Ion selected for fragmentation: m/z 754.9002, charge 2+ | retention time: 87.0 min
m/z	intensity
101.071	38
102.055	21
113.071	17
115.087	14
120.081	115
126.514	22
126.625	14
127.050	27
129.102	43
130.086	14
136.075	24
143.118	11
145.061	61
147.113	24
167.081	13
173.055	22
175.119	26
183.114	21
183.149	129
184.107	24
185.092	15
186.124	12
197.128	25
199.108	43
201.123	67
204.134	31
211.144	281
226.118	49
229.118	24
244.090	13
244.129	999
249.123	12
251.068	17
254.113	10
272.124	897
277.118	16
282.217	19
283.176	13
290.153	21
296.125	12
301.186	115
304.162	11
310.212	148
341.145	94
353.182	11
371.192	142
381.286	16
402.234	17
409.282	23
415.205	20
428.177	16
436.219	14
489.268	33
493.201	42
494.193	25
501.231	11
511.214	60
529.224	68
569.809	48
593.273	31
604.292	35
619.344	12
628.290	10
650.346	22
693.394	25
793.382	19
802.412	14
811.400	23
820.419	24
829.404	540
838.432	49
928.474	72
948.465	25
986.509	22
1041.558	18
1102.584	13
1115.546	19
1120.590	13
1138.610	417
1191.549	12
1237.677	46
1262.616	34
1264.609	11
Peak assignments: imm Q at 101.071; y1-H2O at 129.102; y1-NH3 at 130.086; a1 at 145.061; y1 at 147.113; b1 at 173.055; internal PL-CO at 183.149; y2-H2O at 186.124; internal VP at 197.128; internal TP at 199.108; y2 at 204.134; internal PL at 211.144; internal PQ at 226.118; a2 at 244.129; b2-H2O at 254.113; b2 at 272.124; y3-H2O at 283.176; y3 at 301.186; internal VPL at 310.212; internal PQD at 341.145; b3-H2O at 353.182; b3 at 371.192; y4 at 402.234; internal VVPL at 409.282; y8++ at 415.205; internal PQDS at 428.177; y5 at 489.268; internal PQDST at 529.224; y11++ at 569.809; y6 at 604.292; y12++ at 619.344; internal PLVPQD at 650.346; y8-H2O at 811.400; y8 at 829.404; y9 at 928.474; y10 at 1041.558; y11-H2O at 1120.590; y11 at 1138.610; y12 at 1237.677
Proposed peptides: {"[Carbamidomethyl]-DVVPLVPQDSTPGK": "80%", "D[Carbamidomethyl]VVPLVPQDSTPGK": "10%"}
The doubt is over which residue is modified.

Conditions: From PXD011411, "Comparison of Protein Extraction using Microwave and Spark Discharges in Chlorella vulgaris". Sample: Chlorella vulgaris. Sample details: material: whole cells; treatment: spark discharge; extract: pellet; time: directly processed. The proteins were cleaved with trypsin. Instrument used: Q Exactive. Fragmentation used: HCD.